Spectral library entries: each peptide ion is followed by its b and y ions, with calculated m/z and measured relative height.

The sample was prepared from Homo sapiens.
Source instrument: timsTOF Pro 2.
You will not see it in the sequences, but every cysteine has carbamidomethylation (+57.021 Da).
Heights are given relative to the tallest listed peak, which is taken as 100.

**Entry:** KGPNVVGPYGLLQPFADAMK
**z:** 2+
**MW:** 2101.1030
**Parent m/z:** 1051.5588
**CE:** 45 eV
mz,Abund,assignment
464.217,100,y_4
535.254,36,y_5
652.378,88,b_7
779.376,85,y_7
1082.599,79,b_11
1190.624,16,y_11
1507.761,42,y_14
END

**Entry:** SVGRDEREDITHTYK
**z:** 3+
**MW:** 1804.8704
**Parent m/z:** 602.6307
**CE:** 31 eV
mz,Abund,assignment
310.176,11,y_2
400.704,48,b_7(2+)
411.224,5,y_3
465.225,39,b_8(2+)
515.257,100,b_5
522.739,51,b_9(2+)
548.283,25,y_4
579.281,25,b_10(2+)
581.796,37,y_9(2+)
629.805,51,b_11(2+)
644.300,36,b_6
646.318,50,y_10(2+)
698.334,35,b_12(2+)
703.831,31,y_11(2+)
748.858,6,b_13(2+)
762.414,11,y_6
830.390,10,b_14(2+)
929.444,5,b_8
1006.484,19,y_8
1044.470,5,b_9
END

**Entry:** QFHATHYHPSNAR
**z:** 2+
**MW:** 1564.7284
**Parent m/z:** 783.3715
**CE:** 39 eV
mz,Abund,assignment
413.193,34,b_3
447.231,69,y_4
484.230,13,b_4
544.284,68,y_5
585.278,100,b_5
681.343,61,y_6
722.337,10,b_6
844.406,11,y_7
981.465,13,y_8
1022.459,12,b_8
1082.513,45,y_9
1153.550,24,y_10
1290.609,38,y_11
END

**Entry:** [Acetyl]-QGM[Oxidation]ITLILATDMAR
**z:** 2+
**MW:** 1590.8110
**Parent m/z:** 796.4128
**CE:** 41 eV
mz,Abund,assignment
228.098,51,b_2
488.217,20,b_4
593.271,38,y_5
664.308,100,y_6
702.349,48,b_6
777.392,75,y_7
890.476,20,y_8
928.517,36,b_8
1217.692,8,y_11
1364.728,16,y_12
1417.707,35,b_13
1421.749,17,y_13
END

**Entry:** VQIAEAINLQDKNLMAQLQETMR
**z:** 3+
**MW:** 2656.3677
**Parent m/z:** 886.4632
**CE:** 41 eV
mz,Abund,assignment
306.159,26,y_2
341.218,46,b_3
407.207,16,y_3
412.255,23,b_4
453.229,48,y_7(2+)
536.250,49,y_4
612.335,44,b_6
662.367,24,b_12(2+)
664.308,12,y_5
719.388,27,b_13(2+)
725.419,86,b_7
775.930,21,b_14(2+)
777.392,64,y_6
789.392,45,y_13(2+)
876.969,22,b_16(2+)
905.451,22,y_7
966.985,20,y_16(2+)
976.488,59,y_8
1023.527,43,y_17(2+)
1059.046,23,y_18(2+)
1080.605,45,b_10
1107.529,30,y_9
1123.567,78,y_19(2+)
1159.086,100,y_20(2+)
1176.615,10,b_21(2+)
1195.632,11,b_11
1215.628,57,y_21(2+)
1220.613,66,y_10
1462.750,12,y_12
1550.854,23,b_14
END

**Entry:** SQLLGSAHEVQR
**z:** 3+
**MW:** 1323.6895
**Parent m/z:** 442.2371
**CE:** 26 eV
mz,Abund,assignment
216.098,41,b_2
303.178,8,y_2
334.677,60,y_5(2+)
370.196,20,y_6(2+)
402.246,31,y_3
413.712,26,y_7(2+)
442.223,79,y_8(2+)
462.233,8,b_9(2+)
498.765,56,y_9(2+)
531.289,71,y_4
555.307,65,y_10(2+)
668.347,100,y_5
739.385,9,y_6
826.417,19,y_7
883.438,29,y_8
996.522,17,y_9
END